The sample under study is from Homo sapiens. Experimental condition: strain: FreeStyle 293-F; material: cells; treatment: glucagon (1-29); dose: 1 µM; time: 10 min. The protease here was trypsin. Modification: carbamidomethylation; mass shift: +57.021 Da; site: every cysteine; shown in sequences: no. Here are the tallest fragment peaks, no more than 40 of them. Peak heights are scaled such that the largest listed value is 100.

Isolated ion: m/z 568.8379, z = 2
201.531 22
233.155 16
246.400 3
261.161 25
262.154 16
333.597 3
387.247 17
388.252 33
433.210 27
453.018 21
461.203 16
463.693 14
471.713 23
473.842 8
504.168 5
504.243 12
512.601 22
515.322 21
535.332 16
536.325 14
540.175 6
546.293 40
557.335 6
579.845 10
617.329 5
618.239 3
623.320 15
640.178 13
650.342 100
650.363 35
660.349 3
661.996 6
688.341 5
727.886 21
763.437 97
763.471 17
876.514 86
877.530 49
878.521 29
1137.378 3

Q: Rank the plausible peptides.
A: LFLIDFGLAK (confidence 99%)

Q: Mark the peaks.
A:
- b2, 261.161
- y4, 388.252
- int. IDFG, 433.210
- y5, 535.332
- y6, 650.342
- y7, 763.437
- y8, 876.514

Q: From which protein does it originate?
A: Casein kinase I isoform alpha-like (CSNK1A1L, Q8N752), residues 153 to 162; the same sequence is also encoded elsewhere (other genes: 1).

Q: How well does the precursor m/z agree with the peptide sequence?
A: The expected m/z is 568.8393, making the error -2.5 ppm.